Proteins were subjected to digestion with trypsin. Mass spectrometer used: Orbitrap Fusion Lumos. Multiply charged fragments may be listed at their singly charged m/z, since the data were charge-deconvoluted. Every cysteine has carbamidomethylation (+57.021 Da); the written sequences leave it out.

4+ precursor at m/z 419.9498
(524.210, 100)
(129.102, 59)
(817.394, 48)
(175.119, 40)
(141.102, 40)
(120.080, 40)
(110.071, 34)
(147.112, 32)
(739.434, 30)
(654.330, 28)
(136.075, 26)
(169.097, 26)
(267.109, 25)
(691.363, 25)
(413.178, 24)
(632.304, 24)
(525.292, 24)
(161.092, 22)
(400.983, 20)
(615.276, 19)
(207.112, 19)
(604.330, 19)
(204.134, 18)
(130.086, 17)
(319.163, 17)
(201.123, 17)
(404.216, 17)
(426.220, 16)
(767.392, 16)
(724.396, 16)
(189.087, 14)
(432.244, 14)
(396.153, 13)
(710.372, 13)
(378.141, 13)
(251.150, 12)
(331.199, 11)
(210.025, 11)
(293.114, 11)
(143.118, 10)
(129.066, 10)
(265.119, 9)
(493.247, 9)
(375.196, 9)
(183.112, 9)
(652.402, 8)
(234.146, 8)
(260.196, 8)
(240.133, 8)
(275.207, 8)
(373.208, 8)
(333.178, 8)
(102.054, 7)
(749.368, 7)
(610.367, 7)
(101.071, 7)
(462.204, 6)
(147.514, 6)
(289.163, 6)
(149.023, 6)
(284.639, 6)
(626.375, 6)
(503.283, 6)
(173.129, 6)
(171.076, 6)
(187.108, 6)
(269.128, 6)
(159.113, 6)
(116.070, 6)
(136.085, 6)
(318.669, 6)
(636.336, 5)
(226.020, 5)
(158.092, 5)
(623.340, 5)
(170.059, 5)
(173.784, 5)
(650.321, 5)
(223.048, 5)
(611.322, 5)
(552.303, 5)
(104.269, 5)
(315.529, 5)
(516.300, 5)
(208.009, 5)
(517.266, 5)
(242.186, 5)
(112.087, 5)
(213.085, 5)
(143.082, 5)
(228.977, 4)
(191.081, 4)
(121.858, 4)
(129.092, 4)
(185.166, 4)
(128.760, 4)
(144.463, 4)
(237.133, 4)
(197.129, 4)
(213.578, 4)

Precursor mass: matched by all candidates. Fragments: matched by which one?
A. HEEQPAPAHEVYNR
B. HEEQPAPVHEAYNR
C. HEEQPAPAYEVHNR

Answer C: HEEQPAPAYEVHNR. How many b and y ions does each candidate match? 7 for A, 6 for B and 10 for C.

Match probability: 0.99
Interpreted peaks: 175.119 y1+, 289.163 y2+, 426.220 y3+, 525.292 y4+, 654.330 y5+, 817.394 y6+, 493.247 y8++, 267.109 b2+, 396.153 b3+, 524.210 b4+, 158.092 y1-NH3+, 318.669 y5-H2O++, 378.141 b3-H2O+, 240.133 int. APA, 101.071 imm Q, 102.054 imm E, 110.071 imm H, 112.087 imm R-NH3, 136.075 imm Y